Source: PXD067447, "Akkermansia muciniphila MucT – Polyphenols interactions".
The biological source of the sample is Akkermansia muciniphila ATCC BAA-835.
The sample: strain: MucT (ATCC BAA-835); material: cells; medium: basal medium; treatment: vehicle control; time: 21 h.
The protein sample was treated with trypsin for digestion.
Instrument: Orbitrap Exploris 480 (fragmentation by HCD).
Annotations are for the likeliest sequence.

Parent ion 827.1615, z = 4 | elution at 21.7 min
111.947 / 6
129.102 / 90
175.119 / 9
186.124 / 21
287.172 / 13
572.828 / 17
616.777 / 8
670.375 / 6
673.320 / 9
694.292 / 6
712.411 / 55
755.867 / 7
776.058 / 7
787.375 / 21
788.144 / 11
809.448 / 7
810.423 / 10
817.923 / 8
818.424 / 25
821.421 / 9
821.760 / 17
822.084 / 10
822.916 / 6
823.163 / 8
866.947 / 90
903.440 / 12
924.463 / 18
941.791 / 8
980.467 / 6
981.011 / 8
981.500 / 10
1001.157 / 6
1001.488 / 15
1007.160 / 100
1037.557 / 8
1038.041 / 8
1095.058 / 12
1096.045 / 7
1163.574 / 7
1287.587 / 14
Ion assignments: y_1 at 175.12, internal GK at 186.12, b_3 at 287.17, y_10^2 at 572.83, b_12^2 at 616.78, b_13^2 at 673.32, y_21^3 at 776.06, b_15^2 at 787.38, y_15^2 at 818.42, y_22^3 at 821.76, precursor-NH3^4 at 822.92, precursor-NH3^4 M+1 at 823.16, y_16^2 at 866.95, y_25^3 at 903.44, y_17^2 at 924.46, y_26^3 at 941.79, b_10 at 980.47, y_18^2 at 981.01, y_28^3 at 1007.16, y_19^2 at 1037.56, y_20^2 at 1095.06, y_21^2 at 1163.57
ID: TGKPVDMGGHHDLLDPSSTTDSTLVTPSQRR (high, 90%)
Modifications: none; Elemental formula: C137H225N43O50S; Calculated mass: 3304.6106 Da; Precursor mass error: +1.9 ppm; Backbone bonds with an ion: 13 of 30; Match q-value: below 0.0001; Protein: D-alanyl-D-alanine dipeptidase (Amuc_1627, B2UM03); Precursor neutral mass: 3304.617 Da; Order not shown by the fragments: T1-K3, P4-V5, M7-G9, S17-D21, S22-R30